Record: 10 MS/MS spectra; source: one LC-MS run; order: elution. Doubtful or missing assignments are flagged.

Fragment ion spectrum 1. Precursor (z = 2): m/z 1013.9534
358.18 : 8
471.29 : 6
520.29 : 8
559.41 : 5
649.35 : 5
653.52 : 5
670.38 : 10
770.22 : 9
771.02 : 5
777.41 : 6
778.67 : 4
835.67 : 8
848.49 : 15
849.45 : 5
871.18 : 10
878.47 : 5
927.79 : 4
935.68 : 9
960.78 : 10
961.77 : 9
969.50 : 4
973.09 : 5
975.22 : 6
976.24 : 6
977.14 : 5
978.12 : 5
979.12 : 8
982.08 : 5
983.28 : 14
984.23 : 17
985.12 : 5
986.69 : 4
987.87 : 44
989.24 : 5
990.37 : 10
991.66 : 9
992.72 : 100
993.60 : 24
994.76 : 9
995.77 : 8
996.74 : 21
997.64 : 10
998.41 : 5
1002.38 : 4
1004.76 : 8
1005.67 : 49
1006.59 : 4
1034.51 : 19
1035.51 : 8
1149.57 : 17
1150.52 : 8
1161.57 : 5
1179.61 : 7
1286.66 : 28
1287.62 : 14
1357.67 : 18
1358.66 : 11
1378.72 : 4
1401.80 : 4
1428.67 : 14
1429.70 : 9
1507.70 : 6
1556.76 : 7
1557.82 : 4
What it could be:
- (carb)-NEAIQAAHDSVAQEGQC(cam)R - 0.85
Formula: C79H127N29O32S; Precursor error: -0.0 ppm; Species: Mus musculus
Peak identities: 520.29 = y4+ | 649.35 = y5+ | 777.41 = y6+ | 848.49 = y7+ | 1034.51 = y9+ | 1149.57 = y10+ | 1286.66 = y11+ | 1357.67 = y12+ | 1428.67 = y13+ | 1556.76 = y14+ | 835.67 = y15++ | 871.18 = y16++ | 935.68 = y17++ | 358.18 = b3+ | 471.29 = b4+ | 670.38 = b6+ | 878.47 = b8+ | 1179.61 = b11+ | 1378.72 = b13+ | 1507.70 = b14+ | 1161.57 = b11-H2O+ | 849.45 = y7+ isotope | 1035.51 = y9+ isotope | 1150.52 = y10+ isotope | 1287.62 = y11+ isotope | 1358.66 = y12+ isotope | 1429.70 = y13+ isotope | 1557.82 = y14+ isotope

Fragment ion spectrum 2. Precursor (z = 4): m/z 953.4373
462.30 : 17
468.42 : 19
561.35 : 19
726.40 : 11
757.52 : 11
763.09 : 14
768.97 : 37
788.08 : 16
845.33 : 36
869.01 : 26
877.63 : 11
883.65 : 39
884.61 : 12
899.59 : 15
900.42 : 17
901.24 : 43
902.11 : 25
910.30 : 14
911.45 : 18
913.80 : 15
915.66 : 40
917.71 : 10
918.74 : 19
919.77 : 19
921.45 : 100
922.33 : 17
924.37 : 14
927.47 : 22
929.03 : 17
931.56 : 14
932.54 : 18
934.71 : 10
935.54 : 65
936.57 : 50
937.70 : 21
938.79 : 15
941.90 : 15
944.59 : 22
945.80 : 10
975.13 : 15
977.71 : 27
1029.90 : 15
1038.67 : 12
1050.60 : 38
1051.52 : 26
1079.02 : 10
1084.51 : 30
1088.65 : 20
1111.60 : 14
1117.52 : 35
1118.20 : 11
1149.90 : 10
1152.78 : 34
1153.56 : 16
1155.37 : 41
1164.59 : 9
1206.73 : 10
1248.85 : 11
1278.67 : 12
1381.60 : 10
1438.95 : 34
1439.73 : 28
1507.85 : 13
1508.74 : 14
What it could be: none found

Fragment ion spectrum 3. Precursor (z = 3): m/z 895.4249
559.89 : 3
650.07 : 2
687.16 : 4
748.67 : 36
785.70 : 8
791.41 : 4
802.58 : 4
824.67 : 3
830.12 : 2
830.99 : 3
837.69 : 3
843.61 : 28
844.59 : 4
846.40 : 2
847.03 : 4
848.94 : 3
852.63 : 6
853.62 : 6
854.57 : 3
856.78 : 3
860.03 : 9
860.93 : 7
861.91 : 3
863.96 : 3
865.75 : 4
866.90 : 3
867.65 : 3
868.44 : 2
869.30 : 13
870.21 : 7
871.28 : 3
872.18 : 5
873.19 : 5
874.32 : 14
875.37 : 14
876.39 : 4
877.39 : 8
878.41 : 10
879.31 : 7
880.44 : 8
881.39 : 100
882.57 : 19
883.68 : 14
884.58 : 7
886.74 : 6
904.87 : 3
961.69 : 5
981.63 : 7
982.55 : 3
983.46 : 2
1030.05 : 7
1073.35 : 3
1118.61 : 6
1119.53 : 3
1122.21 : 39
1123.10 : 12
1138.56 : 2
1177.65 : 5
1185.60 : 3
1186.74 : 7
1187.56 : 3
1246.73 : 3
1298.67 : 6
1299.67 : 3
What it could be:
- (carb)-LGVEPSHDDC(cam)VSVQHVC(cam)TIVSFR - 0.75
Peak identities: 981.63 = y8+ | 1118.61 = y9+ | 1246.73 = y10+ | 961.69 = y16++ | 1030.05 = y17++ | 1122.21 = y19++ | 748.67 = y19+++ | 1186.74 = y20++ | 878.41 = b8+ | 843.61 = b15-H2O++ or y22+++ | 879.31 = b8+ isotope | 982.55 = y8+ isotope | 1119.53 = y9+ isotope

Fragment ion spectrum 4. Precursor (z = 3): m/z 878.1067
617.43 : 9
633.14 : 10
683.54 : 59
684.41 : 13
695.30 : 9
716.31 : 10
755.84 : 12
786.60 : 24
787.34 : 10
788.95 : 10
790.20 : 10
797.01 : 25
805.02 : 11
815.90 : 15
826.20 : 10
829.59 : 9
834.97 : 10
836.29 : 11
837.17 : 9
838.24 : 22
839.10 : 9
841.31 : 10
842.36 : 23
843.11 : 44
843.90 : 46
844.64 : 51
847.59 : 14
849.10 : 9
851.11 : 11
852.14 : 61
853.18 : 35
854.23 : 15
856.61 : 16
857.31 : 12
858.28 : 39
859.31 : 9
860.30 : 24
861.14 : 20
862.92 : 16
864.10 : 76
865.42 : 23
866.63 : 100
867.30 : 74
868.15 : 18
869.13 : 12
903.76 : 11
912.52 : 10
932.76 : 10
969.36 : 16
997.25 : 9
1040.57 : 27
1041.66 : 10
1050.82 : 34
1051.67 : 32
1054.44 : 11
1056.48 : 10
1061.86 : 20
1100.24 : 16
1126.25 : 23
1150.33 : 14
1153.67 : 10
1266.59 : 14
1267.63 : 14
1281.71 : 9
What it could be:
- (carb)-SNHEEEVADLLAQIQASHITVER - 0.65
Peak identities: 617.43 = y5+ | 841.31 = y7+ | 912.52 = y8+ | 1040.57 = y9+ | 1153.67 = y10+ | 1281.71 = y11+ | 790.20 = y14++ | 847.59 = y15++ | 932.76 = y17++ | 997.25 = y18++ | 1061.86 = y19++ | 1126.25 = y20++ | 1054.44 = b9+ | 852.14 = b15-H2O++ | 797.01 = b14++ or y21+++ | 1041.66 = y9+ isotope

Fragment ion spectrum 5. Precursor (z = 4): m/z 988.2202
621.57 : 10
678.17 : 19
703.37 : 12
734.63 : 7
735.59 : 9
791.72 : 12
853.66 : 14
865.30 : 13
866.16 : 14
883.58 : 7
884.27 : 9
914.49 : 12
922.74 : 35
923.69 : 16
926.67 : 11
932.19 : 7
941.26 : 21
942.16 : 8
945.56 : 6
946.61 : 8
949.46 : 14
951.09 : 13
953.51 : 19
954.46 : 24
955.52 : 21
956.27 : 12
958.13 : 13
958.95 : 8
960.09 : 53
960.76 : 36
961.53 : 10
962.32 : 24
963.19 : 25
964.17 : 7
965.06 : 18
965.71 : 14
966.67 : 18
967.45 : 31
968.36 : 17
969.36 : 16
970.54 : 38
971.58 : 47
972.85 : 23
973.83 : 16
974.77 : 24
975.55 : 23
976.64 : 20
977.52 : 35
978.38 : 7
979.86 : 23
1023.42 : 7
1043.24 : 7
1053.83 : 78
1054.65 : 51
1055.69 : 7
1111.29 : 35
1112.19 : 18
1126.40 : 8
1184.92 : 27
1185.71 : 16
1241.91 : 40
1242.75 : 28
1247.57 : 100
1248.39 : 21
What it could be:
- IPPNFEVSHDFAINFDPENPEC(cam)EEISGVIASYRR via the M+1 peak - 0.45
- IPPNFEVSHDFAINFDPEN(deam)PEC(cam)EEISGVIASYRR - 0.15
The extra dalton could be deamidation or an isotope peak.
Peak identities, taking the likeliest candidate: 1053.83 = y18++ | 1111.29 = y19++ | 1184.92 = y20++ | 1241.91 = y21++ | 734.63 = b13++ | 922.74 = b16++

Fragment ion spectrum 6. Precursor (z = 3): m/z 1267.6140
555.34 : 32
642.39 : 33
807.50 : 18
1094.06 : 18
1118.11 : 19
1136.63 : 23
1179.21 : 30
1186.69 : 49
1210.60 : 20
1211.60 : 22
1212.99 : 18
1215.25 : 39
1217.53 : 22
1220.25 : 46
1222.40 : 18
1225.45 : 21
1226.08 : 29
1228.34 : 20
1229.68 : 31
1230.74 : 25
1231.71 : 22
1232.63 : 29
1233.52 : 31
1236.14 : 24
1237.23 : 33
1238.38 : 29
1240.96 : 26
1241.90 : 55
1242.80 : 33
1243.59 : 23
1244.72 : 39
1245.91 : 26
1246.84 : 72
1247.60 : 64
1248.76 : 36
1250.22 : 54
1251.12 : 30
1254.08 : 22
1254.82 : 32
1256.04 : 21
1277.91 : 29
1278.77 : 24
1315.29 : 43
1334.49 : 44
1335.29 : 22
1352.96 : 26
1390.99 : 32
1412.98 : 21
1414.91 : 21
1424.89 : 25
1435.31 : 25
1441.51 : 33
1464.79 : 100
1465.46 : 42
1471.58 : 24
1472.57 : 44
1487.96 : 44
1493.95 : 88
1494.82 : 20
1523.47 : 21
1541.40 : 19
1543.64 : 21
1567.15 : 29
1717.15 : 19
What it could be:
- DYGGYLSTYILPAKGENQGQTFTC(cam)GSALSPITDFK via the M+1 peak - 0.25
- DYGGYLSTYILPAKGEN(deam)QGQTFTC(cam)GSALSPITDFK - 0.15
- DYGGYLSTYILPAKGENQ(deam)GQTFTC(cam)GSALSPITDFK - 0.05
- DYGGYLSTYILPAKGENQGQ(deam)TFTC(cam)GSALSPITDFK - 0.05
Peak identities, taking the likeliest candidate: 807.50 = y7+ | 1543.64 = y14+ | 1277.91 = y24++ | 1334.49 = y25++ | 1390.99 = y26++ | 1472.57 = y27++ | 1136.63 = y31+++ | 1246.84 = b11+

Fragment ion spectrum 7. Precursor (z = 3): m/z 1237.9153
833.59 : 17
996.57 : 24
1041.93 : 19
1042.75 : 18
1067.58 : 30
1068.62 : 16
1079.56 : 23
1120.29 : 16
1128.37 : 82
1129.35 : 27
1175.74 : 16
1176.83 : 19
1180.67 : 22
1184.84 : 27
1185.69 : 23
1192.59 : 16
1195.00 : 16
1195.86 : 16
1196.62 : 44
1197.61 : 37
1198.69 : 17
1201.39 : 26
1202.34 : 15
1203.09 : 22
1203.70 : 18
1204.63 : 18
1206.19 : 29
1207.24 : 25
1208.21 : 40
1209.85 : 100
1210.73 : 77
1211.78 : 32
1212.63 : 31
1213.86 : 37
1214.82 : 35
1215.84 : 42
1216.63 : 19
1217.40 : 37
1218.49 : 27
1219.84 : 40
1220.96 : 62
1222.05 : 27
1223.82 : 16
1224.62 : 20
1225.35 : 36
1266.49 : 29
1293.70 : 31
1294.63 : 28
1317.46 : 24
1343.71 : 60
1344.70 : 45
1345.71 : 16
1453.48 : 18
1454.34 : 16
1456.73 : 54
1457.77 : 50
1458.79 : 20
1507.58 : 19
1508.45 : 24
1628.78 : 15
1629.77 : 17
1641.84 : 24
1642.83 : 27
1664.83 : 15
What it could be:
- YNGKDEVC(cam)LTLYGDGAANQGQIFEAYNMAALWK via the M+1 peak - 0.80
Peak identities: 833.59 = y7+ | 996.57 = y8+ | 1067.58 = y9+ | 1196.62 = y10+ | 1343.71 = y11+ | 1641.84 = y14+ | 1209.85 = y22++ | 1266.49 = y23++ | 1453.48 = y26++ | 1079.56 = b9+ | 1180.67 = b10+ | 1293.70 = b11+ | 1628.78 = b14+ | 1184.84 = b22++ | 1175.74 = b22-H2O++ | 1128.37 = y21++ or b21++ | 1456.73 = y12+ or b12+ | 1068.62 = y9+ isotope | 1197.61 = y10+ isotope | 1294.63 = b11+ isotope | 1344.70 = y11+ isotope | 1629.77 = b14+ isotope | 1642.83 = y14+ isotope

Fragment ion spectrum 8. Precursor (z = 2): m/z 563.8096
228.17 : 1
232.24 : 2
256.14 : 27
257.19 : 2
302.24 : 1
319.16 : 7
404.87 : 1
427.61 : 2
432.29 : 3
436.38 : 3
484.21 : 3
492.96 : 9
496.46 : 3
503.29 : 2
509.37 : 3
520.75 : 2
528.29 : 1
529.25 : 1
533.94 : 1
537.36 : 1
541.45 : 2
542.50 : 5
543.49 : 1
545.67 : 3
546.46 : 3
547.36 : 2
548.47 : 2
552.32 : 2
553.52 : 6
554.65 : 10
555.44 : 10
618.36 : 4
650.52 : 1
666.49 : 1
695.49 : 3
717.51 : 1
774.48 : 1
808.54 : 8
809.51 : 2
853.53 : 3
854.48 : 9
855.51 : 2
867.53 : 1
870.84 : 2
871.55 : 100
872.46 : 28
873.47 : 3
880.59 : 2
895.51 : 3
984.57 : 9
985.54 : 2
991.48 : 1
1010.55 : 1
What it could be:
- (carb)-VLPGVDALSNV - 0.85
Formula: C49H83N13O17; Precursor error: +1.5 ppm; Species: Mus musculus
Peak identities: 319.16 = y3+ | 432.29 = y4+ | 503.29 = y5+ | 618.36 = y6+ | 871.55 = y9+ | 984.57 = y10+ | 256.14 = b2+ | 509.37 = b5+ | 695.49 = b7+ | 808.54 = b8+ | 895.51 = b9+ | 853.53 = y9-H2O+ | 854.48 = y9-NH3+ | 554.65 = precursor-H2O++ | 809.51 = b8+ isotope | 855.51 = y9-NH3+ isotope | 872.46 = y9+ isotope | 985.54 = y10+ isotope

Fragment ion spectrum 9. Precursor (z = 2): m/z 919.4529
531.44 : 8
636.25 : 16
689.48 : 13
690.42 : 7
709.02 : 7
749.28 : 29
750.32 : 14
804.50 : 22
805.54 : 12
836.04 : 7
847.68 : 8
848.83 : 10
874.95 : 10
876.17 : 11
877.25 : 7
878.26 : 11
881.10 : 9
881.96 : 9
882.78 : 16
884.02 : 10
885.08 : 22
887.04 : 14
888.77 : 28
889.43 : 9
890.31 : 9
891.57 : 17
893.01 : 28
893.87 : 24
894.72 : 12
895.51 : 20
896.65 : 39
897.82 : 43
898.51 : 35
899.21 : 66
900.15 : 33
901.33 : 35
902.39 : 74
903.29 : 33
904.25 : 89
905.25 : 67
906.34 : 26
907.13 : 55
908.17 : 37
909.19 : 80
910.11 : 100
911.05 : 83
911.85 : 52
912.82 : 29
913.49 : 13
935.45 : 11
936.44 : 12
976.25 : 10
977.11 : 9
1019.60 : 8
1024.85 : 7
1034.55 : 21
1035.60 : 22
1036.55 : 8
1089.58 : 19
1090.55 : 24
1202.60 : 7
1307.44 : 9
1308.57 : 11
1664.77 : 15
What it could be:
- (carb)-VQAMYIWVDGTGEGLR - 0.40
Peak identities: 531.44 = y5+ | 689.48 = y7+ | 804.50 = y8+ | 1089.58 = y10+ | 1202.60 = y11+ | 636.25 = b5+ | 749.28 = b6+ | 935.45 = b7+ | 1034.55 = b8+ | 1307.44 = b11+ | 910.11 = precursor-H2O++ | 690.42 = y7+ isotope | 750.32 = b6+ isotope | 805.54 = y8+ isotope

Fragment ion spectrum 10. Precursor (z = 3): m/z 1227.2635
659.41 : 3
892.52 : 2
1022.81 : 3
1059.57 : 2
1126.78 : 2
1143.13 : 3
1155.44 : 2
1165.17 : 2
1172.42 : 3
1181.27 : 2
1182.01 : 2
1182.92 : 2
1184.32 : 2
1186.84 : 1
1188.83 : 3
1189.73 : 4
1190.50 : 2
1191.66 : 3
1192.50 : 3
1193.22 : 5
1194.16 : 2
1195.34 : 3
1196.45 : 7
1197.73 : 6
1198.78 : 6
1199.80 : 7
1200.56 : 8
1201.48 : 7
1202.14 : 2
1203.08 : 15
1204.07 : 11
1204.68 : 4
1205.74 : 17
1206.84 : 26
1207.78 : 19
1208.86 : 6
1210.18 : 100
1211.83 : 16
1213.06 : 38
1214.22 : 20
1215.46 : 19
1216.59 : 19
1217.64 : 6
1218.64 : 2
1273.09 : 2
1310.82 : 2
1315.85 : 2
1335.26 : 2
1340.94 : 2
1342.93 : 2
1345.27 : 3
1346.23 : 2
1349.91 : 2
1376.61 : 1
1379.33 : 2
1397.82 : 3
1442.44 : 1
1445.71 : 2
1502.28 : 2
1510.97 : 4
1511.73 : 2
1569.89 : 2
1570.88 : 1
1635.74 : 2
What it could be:
- (carb)-AENADDDLNSNLLHAPYLTGDPQLDTAIGQWLR - 0.25
Peak identities: 1397.82 = y12+ | 1569.89 = y14+ | 1022.81 = y18++ | 1126.78 = y20++ | 1570.88 = y14+ isotope

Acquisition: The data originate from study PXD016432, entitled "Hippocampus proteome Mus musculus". The origin of the sample is Mus musculus. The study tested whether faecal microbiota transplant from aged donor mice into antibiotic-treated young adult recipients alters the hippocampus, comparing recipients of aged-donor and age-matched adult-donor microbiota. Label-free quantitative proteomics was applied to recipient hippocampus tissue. Digestion protease: trypsin. Acquisition: CID on Orbitrap Fusion ETD. Fragment tolerance: 0.5 m/z.